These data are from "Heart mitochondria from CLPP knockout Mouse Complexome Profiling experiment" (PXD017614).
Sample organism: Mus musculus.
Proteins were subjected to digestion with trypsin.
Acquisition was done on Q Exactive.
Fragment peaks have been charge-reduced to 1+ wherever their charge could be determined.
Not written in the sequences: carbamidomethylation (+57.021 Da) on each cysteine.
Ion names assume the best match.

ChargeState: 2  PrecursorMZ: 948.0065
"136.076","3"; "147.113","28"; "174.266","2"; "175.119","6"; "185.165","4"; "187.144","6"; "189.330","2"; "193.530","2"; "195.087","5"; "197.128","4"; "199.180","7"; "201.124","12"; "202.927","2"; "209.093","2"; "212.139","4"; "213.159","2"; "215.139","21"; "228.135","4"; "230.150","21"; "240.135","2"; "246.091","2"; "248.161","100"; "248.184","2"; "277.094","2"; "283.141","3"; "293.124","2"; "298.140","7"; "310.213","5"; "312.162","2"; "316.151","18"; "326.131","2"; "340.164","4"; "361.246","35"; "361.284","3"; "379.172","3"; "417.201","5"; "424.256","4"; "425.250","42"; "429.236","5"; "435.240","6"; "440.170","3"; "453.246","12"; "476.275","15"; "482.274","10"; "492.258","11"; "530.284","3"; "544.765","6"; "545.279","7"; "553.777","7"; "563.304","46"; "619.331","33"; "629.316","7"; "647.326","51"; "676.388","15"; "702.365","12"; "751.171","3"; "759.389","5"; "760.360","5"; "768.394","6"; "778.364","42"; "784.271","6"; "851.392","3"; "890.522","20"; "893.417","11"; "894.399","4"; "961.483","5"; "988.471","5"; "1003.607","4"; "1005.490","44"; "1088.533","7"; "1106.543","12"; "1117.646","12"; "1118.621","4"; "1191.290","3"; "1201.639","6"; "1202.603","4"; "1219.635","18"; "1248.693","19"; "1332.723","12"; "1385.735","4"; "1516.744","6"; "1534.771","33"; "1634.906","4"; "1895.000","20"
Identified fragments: 147.113 [y1], 248.161 [y2], 361.246 [y3], 476.275 [y4], 563.304 [y5], 676.388 [y6], 890.522 [y8], 1003.607 [y9], 1117.646 [y10], 1248.693 [y11], 1385.735 [y12], 283.141 [b3], 340.164 [b4], 453.246 [b5], 647.326 [b7], 778.364 [b8], 1005.490 [b10], 1106.543 [b11], 553.777 [b11(2+)], 1219.635 [b12], 1332.723 [b13], 1534.771 [b15], 230.150 [y2-18], 209.093 [b2-17], 435.240 [b5-18], 492.258 [b6-18], 629.316 [b7-18], 760.360 [b8-18], 988.471 [b10-17], 1088.533 [b11-18], 544.765 [b11-18(2+)], 1202.603 [b12-17], 1516.744 [b15-18], 425.250 [a5], 619.331 [a7], 1895.000 [prec], 187.144 [internal-IT-28], 195.087 [internal-GH], 197.128 [internal-IT-18], 201.124 [internal-LS], 215.139 [internal-IT], 228.135 [internal-NI], 246.091 [internal-MN], 298.140 [internal-LSD-18], 316.151 [internal-LSD], 326.131 [internal-GHM], 417.201 [internal-SDIT], 429.236 [internal-LLSD], 440.170 [internal-GHMN]
Suggested sequence: KN[-17.0265]GGLGHMNITLLSDITK 0.75
Measured neutral mass: 1893.998 Da